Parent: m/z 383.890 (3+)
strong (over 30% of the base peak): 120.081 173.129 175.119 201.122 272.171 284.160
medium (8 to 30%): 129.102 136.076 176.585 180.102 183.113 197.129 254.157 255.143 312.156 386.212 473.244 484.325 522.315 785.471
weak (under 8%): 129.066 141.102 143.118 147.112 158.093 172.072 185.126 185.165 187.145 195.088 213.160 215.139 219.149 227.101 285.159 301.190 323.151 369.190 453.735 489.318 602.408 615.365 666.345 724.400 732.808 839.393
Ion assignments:
ion	m/z
y_1	175.12
y_2	272.17
y_4	484.33
y_5	615.37
y_7	785.47
b_7	666.35
y_1-NH3	158.09
y_2-NH3	255.14
a_2	129.10
Best match: VGAHGLMVIPR (near certain)
Molecular formula: C51H88N16O12S
Calculated mass: 1148.6488 Da
Intensity explained: 26%
Protein's organism: Cupriavidus metallidurans

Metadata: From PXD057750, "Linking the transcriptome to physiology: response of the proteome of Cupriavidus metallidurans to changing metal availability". Sample: Cupriavidus metallidurans CH34. Proteins were proteolysed with trypsin. MS2 spectra: HCD, acquired on Orbitrap Exploris 480.